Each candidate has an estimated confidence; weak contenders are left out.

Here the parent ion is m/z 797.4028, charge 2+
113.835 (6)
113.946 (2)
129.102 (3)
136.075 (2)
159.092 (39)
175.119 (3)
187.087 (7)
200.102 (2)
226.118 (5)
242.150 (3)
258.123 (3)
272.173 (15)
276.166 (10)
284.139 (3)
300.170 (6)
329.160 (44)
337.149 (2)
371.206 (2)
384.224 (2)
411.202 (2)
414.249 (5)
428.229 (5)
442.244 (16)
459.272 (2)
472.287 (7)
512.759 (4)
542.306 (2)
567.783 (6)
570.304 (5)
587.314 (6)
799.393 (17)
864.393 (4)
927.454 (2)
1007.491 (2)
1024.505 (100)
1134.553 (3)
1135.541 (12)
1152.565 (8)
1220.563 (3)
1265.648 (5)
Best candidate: AAWLQPQPDDTVPR
Conf.: 99%
PTMs: none
Monoisotopic mass: 1592.7947 Da
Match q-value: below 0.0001
Source protein: YcjX family protein (Pden_0639, A1AZQ7)
Observed mass: 1592.791 Da
Fragment ions: 159.09 -> immonium W; 175.12 -> y1+; 226.12 -> internal-QP; 242.15 -> internal-LQ; 258.12 -> internal-AW; 272.17 -> y2+; 300.17 -> internal-WL; 329.16 -> b3+; 371.21 -> internal-AWL; 414.25 -> a4+; 428.23 -> internal-WLQ; 442.24 -> b4+; 472.29 -> y4+; 512.76 -> y9++; 542.31 -> a5+; 567.78 -> y10-H2O++; 570.30 -> b5+; 587.31 -> y5+; 799.39 -> y7+; 927.45 -> y8+; 1007.49 -> b9+; 1024.51 -> y9+; 1134.55 -> y10-H2O+; 1135.54 -> y10-NH3+; 1152.57 -> y10+; 1265.65 -> y11+

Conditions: The sample material stems from Paracoccus denitrificans SD1. The sample: material: cells. The peptides come from proteins digested with trypsin. For these measurements the instrument was Orbitrap Exploris 480 and fragmentation was done by HCD.